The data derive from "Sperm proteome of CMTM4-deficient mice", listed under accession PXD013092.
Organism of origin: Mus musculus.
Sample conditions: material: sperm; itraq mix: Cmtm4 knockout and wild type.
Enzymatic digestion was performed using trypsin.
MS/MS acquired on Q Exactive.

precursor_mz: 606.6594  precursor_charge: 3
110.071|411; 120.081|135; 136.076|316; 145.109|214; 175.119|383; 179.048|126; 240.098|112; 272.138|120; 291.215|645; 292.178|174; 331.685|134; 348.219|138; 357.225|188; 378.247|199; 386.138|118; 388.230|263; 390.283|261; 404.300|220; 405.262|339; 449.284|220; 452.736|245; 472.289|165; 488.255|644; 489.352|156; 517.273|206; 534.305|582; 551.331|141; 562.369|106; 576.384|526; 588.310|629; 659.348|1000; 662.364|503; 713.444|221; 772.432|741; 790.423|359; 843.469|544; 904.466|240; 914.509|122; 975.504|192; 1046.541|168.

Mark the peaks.
175.119 = y1; 388.230 = y3; 517.273 = y4; 588.310 = y5; 659.348 = y6; 772.432 = y7; 843.469 = y8; 914.509 = y9; 292.178 = b1; 405.262 = b2; 534.305 = b3; 662.364 = b4; 790.423 = b5; 904.466 = b6; 975.504 = b7; 1046.541 = b8; 272.138 = y2-NH3; 120.081 = imm(F); 145.109 = intact tag

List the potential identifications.
[+144.1021]-FLEQQNAALAAEVNR, 99%

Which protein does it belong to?
Desmin (Des, P31001), residues 127 to 141.

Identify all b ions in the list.
b1, b2, b3, b4, b5, b6, b7 and b8.

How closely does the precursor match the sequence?
The error is +0.6 ppm, given a calculated m/z of 606.6591.